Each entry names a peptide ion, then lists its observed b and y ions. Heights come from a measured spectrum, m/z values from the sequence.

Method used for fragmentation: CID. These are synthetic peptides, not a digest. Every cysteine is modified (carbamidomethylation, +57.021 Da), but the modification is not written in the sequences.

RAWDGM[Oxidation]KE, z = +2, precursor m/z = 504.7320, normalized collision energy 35
  pico m/z 861.404, int. 13 "b7"
  pico m/z 781.319, int. 2 "y6"
  pico m/z 733.309, int. 70 "b6"
  pico m/z 595.239, int. 4 "y5"
  pico m/z 586.273, int. 14 "b5"
  pico m/z 529.252, int. 100 "b4"
  pico m/z 480.212, int. 70 "y4"
  pico m/z 431.205, int. 7 "b7²⁺"
  pico m/z 426.681, int. 2 "y7²⁺"
  pico m/z 423.191, int. 1 "y3"
  pico m/z 414.225, int. 10 "b3"
  pico m/z 391.163, int. 1 "y6²⁺"
  pico m/z 367.158, int. 1 "b6²⁺"
  pico m/z 276.155, int. 19 "y2"
  pico m/z 265.130, int. 4 "b4²⁺"
  pico m/z 228.146, int. 2 "b2"
  pico m/z 148.060, int. 3 "y1"

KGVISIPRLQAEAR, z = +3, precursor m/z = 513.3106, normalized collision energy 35
  pico m/z 705.415, int. 100 "y13²⁺"
  pico m/z 695.445, int. 2 "b7"
  pico m/z 687.378, int. 2 "y6"
  pico m/z 682.406, int. 3 "b13²⁺"
  pico m/z 676.904, int. 9 "y12²⁺"
  pico m/z 646.888, int. 27 "b12²⁺"
  pico m/z 627.370, int. 19 "y11²⁺"
  pico m/z 598.392, int. 2 "b6"
  pico m/z 582.367, int. 1 "b11²⁺"
  pico m/z 574.294, int. 1 "y5"
  pico m/z 570.828, int. 23 "y10²⁺"
  pico m/z 527.312, int. 3 "y9²⁺"
  pico m/z 485.308, int. 9 "b5"
  pico m/z 482.819, int. 3 "b9²⁺"
  pico m/z 470.770, int. 9 "y8²⁺"
  pico m/z 446.236, int. 2 "y4"
  pico m/z 426.277, int. 2 "b8²⁺"
  pico m/z 398.276, int. 3 "b4"
  pico m/z 285.192, int. 1 "b3"
  pico m/z 246.156, int. 12 "y2"
  pico m/z 175.119, int. 2 "y1"

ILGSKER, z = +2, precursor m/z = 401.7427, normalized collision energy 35
  pico m/z 689.394, int. 8 "y6"
  pico m/z 628.366, int. 3 "b6"
  pico m/z 576.310, int. 100 "y5"
  pico m/z 519.289, int. 5 "y4"
  pico m/z 432.257, int. 3 "y3"
  pico m/z 371.229, int. 2 "b4"
  pico m/z 345.201, int. 51 "y6²⁺"
  pico m/z 304.162, int. 3 "y2"
  pico m/z 288.659, int. 25 "y5²⁺"
  pico m/z 284.197, int. 3 "b3"
  pico m/z 227.175, int. 16 "b2"
  pico m/z 175.119, int. 8 "y1"

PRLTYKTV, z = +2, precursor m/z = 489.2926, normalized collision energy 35
  pico m/z 860.499, int. 1 "b7"
  pico m/z 759.451, int. 98 "b6"
  pico m/z 724.424, int. 2 "y6"
  pico m/z 631.356, int. 20 "b5"
  pico m/z 468.293, int. 7 "b4"
  pico m/z 440.766, int. 10 "y7²⁺"
  pico m/z 430.753, int. 100 "b7²⁺"
  pico m/z 380.229, int. 22 "b6²⁺"
  pico m/z 367.245, int. 1 "b3"
  pico m/z 347.229, int. 3 "y3"
  pico m/z 254.161, int. 3 "b2"
  pico m/z 219.134, int. 23 "y2"

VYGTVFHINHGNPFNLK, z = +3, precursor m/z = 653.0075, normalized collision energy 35
  pico m/z 929.473, int. 18 "y16²⁺"
  pico m/z 905.955, int. 2 "b16²⁺"
  pico m/z 849.413, int. 38 "b15²⁺"
  pico m/z 847.942, int. 100 "y15²⁺"
  pico m/z 819.431, int. 6 "y14²⁺"
  pico m/z 789.425, int. 3 "y7"
  pico m/z 768.907, int. 10 "y13²⁺"
  pico m/z 732.404, int. 2 "y6"
  pico m/z 719.373, int. 15 "y12²⁺"
  pico m/z 670.331, int. 3 "b12²⁺"
  pico m/z 645.839, int. 4 "y11²⁺"
  pico m/z 618.361, int. 5 "y5"
  pico m/z 584.799, int. 2 "b10²⁺"
  pico m/z 577.309, int. 2 "y10²⁺"
  pico m/z 521.308, int. 1 "y4"
  pico m/z 520.277, int. 2 "b5"
  pico m/z 463.746, int. 1 "y8²⁺"
  pico m/z 374.240, int. 1 "y3"
  pico m/z 263.139, int. 4 "b2"